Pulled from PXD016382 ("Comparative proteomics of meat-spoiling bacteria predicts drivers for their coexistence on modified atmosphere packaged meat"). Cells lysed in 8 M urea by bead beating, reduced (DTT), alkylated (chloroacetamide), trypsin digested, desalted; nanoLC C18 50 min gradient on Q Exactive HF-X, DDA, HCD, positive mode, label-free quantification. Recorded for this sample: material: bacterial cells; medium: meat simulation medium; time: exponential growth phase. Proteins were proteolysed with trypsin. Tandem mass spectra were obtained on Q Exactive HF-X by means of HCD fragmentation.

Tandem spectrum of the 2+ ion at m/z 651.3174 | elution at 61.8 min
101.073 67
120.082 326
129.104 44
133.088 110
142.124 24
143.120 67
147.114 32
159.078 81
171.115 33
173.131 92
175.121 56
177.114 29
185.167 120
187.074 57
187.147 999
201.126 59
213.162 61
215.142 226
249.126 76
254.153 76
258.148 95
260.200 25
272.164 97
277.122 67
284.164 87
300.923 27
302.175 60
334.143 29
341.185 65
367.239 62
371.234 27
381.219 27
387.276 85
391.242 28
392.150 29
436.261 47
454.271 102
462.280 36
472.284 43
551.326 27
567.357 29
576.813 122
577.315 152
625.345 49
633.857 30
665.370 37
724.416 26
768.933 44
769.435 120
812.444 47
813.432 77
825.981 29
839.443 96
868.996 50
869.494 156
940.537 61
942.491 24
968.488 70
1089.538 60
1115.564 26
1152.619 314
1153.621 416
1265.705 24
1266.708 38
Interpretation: DAFEDVYAMLK
Chance of being right: 99%
Modified residues: none
Molecular formula: C59H88N12O19S
Theoretical neutral mass: 1300.6009 Da
Precursor mass error: +14.8 ppm
Intensity explained: 16%
Bond coverage: 9 of 10
Neutral mass: 1300.620 Da
Fragment annotation: {"147.114": "y1 +K", "260.200": "y2 +L", "391.242": "y3 +M", "462.280": "y4 +A", "625.345": "y5 +Y", "724.416": "y6 +V", "839.443": "y7 +D", "968.488": "y8 +E", "1115.564": "y9 +F", "187.074": "b2 +DA", "334.143": "b3 +F", "129.104": "y1-H2O", "159.078": "a2", "120.082": "F immonium"}